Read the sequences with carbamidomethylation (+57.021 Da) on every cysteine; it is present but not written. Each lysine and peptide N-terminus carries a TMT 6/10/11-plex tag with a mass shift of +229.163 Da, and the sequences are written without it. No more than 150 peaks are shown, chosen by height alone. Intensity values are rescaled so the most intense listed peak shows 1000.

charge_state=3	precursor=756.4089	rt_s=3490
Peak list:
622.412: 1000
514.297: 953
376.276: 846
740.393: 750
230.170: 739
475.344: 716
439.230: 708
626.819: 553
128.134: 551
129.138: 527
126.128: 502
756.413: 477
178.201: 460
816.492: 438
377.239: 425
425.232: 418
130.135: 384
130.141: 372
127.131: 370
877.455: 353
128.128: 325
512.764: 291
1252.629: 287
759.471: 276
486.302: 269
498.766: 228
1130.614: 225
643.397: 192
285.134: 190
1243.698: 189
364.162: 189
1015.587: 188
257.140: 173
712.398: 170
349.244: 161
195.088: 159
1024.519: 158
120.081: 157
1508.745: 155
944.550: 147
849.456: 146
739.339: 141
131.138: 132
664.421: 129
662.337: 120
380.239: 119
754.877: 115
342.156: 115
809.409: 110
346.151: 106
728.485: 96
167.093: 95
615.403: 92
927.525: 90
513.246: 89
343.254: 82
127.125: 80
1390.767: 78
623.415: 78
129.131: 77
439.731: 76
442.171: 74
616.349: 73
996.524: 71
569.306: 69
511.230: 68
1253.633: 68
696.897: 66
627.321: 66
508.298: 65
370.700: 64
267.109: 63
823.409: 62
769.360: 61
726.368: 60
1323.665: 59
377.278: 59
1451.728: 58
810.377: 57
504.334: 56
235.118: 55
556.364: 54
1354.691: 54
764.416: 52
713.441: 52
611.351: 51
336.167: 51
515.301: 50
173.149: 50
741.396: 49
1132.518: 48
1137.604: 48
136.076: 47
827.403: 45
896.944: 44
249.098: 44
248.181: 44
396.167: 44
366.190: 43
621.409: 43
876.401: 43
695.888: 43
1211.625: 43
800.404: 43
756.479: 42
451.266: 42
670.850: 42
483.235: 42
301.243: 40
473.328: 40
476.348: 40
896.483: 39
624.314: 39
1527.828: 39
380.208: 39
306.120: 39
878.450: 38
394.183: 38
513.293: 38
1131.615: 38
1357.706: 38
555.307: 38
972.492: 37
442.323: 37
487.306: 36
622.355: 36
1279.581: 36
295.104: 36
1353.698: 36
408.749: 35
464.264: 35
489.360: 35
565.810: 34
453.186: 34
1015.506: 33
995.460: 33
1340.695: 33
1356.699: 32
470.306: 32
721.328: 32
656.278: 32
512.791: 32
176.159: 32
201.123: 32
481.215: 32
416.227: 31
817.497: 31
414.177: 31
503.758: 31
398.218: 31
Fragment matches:
| m/z | ion |
|---|---|
| 120.081 | Imm-F |
| 126.128 | tag reporter |
| 127.125 | tag reporter |
| 127.131 | tag reporter |
| 128.128 | tag reporter |
| 128.134 | tag reporter |
| 129.131 | tag reporter |
| 129.138 | tag reporter |
| 130.135 | tag reporter |
| 130.141 | tag reporter |
| 131.138 | tag reporter |
| 167.093 | internal GH-CO |
| 195.088 | internal GH |
| 230.170 | cleaved tag |
| 235.118 | internal HP |
| 249.098 | internal EH-H2O |
| 257.140 | internal HF-CO |
| 267.109 | internal EH |
| 285.134 | internal HF |
| 342.156 | internal GHF |
| 346.151 | internal HPE-H2O |
| 349.244 | a1+ |
| 364.162 | internal HPE |
| 370.700 | b4++ |
| 376.276 | y1+ |
| 377.239 | b1+ |
| 377.278 | y1+ 13C |
| 380.239 | y4++ |
| 394.183 | internal AQGH |
| 396.167 | internal EHF-H2O |
| 398.218 | internal HFL |
| 408.749 | y5++ |
| 414.177 | internal EHF |
| 439.230 | b5++ |
| 439.731 | b5++ 13C |
| 464.264 | y6-NH3++ |
| 475.344 | y2+ |
| 476.348 | y2+ 13C |
| 486.302 | a2+ |
| 487.306 | a2+ 13C |
| 503.758 | b6-H2O++ |
| 508.298 | y7++ |
| 511.230 | internal PEHF |
| 512.764 | b6++ |
| 513.246 | internal HFLD |
| 514.297 | b2+ |
| 515.301 | b2+ 13C |
| 565.810 | y8++ |
| 569.306 | b7++ |
| 611.351 | b3+ |
| 622.355 | y9++ |
| 622.412 | y3+ |
| 623.415 | y3+ 13C |
| 624.314 | internal PEHFL |
| 626.819 | b8++ |
| 627.321 | b8++ 13C |
| 662.337 | b9++ |
| 695.888 | y10++ |
| 712.398 | a4+ |
| 726.368 | b10++ |
| 739.339 | internal PEHFLD |
| 740.393 | b4+ |
| 741.396 | b4+ 13C |
| 756.413 | prec+++ |
| 759.471 | y4+ |
| 764.416 | y11++ |
| 816.492 | y5+ |
| 817.497 | y5+ 13C |
| 823.409 | b12++ |
| 849.456 | a5+ |
| 877.455 | b5+ |
| 896.944 | b13++ |
| 927.525 | y6-NH3+ |
| 944.550 | y6+ |
| 996.524 | a6+ |
| 1015.587 | y7+ |
| 1024.519 | b6+ |
| 1130.614 | y8+ |
| 1131.615 | y8+ 13C |
| 1137.604 | b7+ |
| 1243.698 | y9+ |
| 1252.629 | b8+ |
| 1253.633 | b8+ 13C |
| 1323.665 | b9+ |
| 1390.767 | y10+ |
| 1451.728 | b10+ |
| 1508.745 | b11+ |
| 1527.828 | y11+ |
Plausible peptides: {"FHPEHFLDAQGHFVK": "99%"}
PTMs: only the fixed ones; Monoisotopic mass: 2266.2053 Da; Error: -0.2 ppm; Explained intensity: 81%; Bonds covered: 14 of 14; Neutral mass: 2266.205 Da; Residues whose order the peaks leave open: none

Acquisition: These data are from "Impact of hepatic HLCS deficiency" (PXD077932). The sample under study is from Mus musculus. Experimental condition: run type: fraction series; material: liver; genotype: Hlcs floxed; time: 24 h fasted; tmt mix: eGFP-injected control and iCre-injected Hlcs liver knockout; fraction: 10. Proteolysis: trypsin. Instrument: Orbitrap Fusion Lumos (fragmentation by HCD).